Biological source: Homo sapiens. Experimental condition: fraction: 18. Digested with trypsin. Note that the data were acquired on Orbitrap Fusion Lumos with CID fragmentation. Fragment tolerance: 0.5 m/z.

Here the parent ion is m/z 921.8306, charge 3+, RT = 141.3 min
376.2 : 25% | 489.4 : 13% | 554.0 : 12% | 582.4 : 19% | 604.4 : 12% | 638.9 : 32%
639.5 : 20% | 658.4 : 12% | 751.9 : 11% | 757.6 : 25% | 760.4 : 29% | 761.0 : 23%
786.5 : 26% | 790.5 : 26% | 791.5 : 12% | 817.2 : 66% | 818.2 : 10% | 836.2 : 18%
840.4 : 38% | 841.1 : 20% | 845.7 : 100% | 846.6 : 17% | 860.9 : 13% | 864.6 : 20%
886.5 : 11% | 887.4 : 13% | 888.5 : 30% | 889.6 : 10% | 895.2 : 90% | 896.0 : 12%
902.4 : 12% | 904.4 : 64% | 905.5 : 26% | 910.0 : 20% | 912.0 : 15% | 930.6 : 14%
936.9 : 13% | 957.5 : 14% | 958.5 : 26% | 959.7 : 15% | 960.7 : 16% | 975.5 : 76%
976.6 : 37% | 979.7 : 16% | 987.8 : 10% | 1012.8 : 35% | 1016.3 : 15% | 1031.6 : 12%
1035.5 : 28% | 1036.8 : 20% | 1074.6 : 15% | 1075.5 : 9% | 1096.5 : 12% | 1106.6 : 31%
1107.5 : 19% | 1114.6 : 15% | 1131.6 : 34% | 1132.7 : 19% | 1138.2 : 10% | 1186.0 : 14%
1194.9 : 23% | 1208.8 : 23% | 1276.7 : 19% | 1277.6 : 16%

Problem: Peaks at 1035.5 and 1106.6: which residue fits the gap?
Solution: Peak-to-peak difference 71.1; matches alanine (A), residue mass 71.0.

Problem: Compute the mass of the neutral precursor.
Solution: In daltons, 2762.470, from (m/z − 1.00728) × 3.

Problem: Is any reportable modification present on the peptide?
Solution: Yes, modified as follows: a TMT 6/10/11-plex tag on the N-terminus and a TMT 6/10/11-plex tag on K24.

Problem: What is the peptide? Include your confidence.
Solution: {"[TMT6plex]-AVAGASAMFAGLQDLGVANGEDLK[TMT6plex]": 0.99}

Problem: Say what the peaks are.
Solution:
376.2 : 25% [y1] | 489.4 : 13% [y2] | 554.0 : 12% [n/a] | 582.4 : 19% [n/a] | 604.4 : 12% [y3] | 638.9 : 32% [b12++]
639.5 : 20% [n/a] | 658.4 : 12% [a6] | 751.9 : 11% [n/a] | 757.6 : 25% [n/a] | 760.4 : 29% [b14++] | 761.0 : 23% [n/a]
786.5 : 26% [n/a] | 790.5 : 26% [y5] | 791.5 : 12% [y5 isotope] | 817.2 : 66% [b15++] | 818.2 : 10% [n/a] | 836.2 : 18% [n/a]
840.4 : 38% [n/a] | 841.1 : 20% [n/a] | 845.7 : 100% [b16++] | 846.6 : 17% [n/a] | 860.9 : 13% [n/a] | 864.6 : 20% [n/a]
886.5 : 11% [n/a] | 887.4 : 13% [n/a] | 888.5 : 30% [b8] | 889.6 : 10% [b8 isotope] | 895.2 : 90% [b17++] | 896.0 : 12% [n/a]
902.4 : 12% [n/a] | 904.4 : 64% [y6] | 905.5 : 26% [y6 isotope] | 910.0 : 20% [n/a] | 912.0 : 15% [n/a] | 930.6 : 14% [b18++]
936.9 : 13% [n/a] | 957.5 : 14% [y7-H2O] | 958.5 : 26% [y7-NH3] | 959.7 : 15% [y7-NH3 isotope] | 960.7 : 16% [n/a] | 975.5 : 76% [y7]
976.6 : 37% [y7 isotope] | 979.7 : 16% [n/a] | 987.8 : 10% [b19++] | 1012.8 : 35% [n/a] | 1016.3 : 15% [b20++] | 1031.6 : 12% [n/a]
1035.5 : 28% [b9] | 1036.8 : 20% [n/a] | 1074.6 : 15% [y8] | 1075.5 : 9% [y8 isotope] | 1096.5 : 12% [n/a] | 1106.6 : 31% [b10]
1107.5 : 19% [b10 isotope] | 1114.6 : 15% [y9-NH3] | 1131.6 : 34% [y9] | 1132.7 : 19% [y9 isotope] | 1138.2 : 10% [b22++ or y21-H2O++] | 1186.0 : 14% [n/a]
1194.9 : 23% [b23++] | 1208.8 : 23% [n/a] | 1276.7 : 19% [b12] | 1277.6 : 16% [b12 isotope]

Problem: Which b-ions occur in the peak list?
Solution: b8, b9, b10, b12, b14, b15, b16, b17, b18, b19, b20 and b23.

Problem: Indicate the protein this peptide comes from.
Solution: Isoform 2 of Negative elongation factor B (NELFB, Q8WX92-2), residues 42 to 65.

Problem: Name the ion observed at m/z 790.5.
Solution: At m/z 790.5: y5, corresponding to the last 5 residues (GEDLK), charge 1+.